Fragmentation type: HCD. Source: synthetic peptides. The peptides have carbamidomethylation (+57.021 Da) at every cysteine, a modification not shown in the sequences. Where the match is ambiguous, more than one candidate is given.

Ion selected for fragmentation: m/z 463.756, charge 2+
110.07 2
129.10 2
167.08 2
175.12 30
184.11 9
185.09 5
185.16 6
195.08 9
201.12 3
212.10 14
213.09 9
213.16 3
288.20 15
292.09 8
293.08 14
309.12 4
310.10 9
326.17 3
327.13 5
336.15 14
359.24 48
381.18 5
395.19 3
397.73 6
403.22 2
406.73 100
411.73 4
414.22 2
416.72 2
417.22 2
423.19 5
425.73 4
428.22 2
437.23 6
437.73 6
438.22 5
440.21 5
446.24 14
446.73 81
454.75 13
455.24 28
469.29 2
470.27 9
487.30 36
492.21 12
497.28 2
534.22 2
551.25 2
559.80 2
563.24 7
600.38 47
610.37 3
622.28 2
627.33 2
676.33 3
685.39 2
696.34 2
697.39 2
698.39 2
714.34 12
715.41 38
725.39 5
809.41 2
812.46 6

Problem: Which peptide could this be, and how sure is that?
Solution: NPDLQAIR
Certainty: firm

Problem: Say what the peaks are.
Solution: y1 at 175.12; a2 at 184.11; internal PD-CO at 185.09; b2-NH3 at 195.08; b2 at 212.10; internal PD at 213.09; y2 at 288.20; b3-H2O at 309.12; b3-NH3 at 310.10; internal PDL at 326.17; b3 at 327.13; y3 at 359.24; y7-H2O^2+ at 397.73; y7^2+ at 406.73; b4-NH3 at 423.19; internal DLQA at 428.22; b4 at 440.21; prec-H2O^2+ at 454.75; prec-NH3^2+ at 455.24; y4-H2O at 469.29; y4-NH3 at 470.27; y4 at 487.30; b5-NH3 at 551.25; y5 at 600.38; b6-NH3 at 622.28; y6-H2O at 697.39; y6 at 715.41; y7 at 812.46

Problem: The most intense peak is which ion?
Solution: The identity of the m/z 406.73 peak is y7^2+: the last 7 residues (PDLQAIR), charge 2+.